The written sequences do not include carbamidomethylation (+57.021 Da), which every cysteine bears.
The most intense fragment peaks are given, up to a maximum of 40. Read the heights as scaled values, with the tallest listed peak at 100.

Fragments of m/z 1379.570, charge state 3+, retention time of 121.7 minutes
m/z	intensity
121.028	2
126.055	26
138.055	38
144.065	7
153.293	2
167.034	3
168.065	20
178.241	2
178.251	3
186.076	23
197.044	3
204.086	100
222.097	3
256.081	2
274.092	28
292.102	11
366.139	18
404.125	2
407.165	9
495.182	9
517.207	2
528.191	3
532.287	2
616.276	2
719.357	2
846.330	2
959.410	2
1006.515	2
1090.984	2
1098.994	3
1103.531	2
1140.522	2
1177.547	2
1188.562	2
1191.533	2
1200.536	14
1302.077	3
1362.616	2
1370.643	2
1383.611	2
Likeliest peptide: DQCIVDDITYNVNDTFHK plus an N-glycan near 1940 Da; its composition is open
Est. probability: 90%
Neutral mass: 4135.688 Da
Annotated peaks: 138.055 ox HexNAc fragment | 144.065 ox HexNAc fragment | 168.065 ox HexNAc-2H2O | 186.076 ox HexNAc-H2O | 204.086 ox HexNAc | 366.139 ox HexHexNAc | 404.125 b3 | 517.207 b4 | 528.191 ox Hex2HexNAc | 532.287 y4 | 616.276 b5 | 846.330 b7 | 959.410 b8 | 1098.994 Y0^2+ | 1200.536 Y1^2+ | 1302.077 Y2^2+

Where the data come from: The specimen is from Homo sapiens. Spatial proteomics of human lumbar intervertebral discs from a young and an aged cadaver, sampling 11 locations (outer and inner annulus fibrosus, nucleus pulposus and transition zone) across three disc levels to build a reference proteome and describe age-related changes. The sample: material: intervertebral disc; extract: 4M guanidine hydrochloride extract, tryptic peptides; fraction: high pH reversed-phase fraction 2. The protease here was trypsin. Instrument: Orbitrap Fusion Lumos; fragmentation: HCD.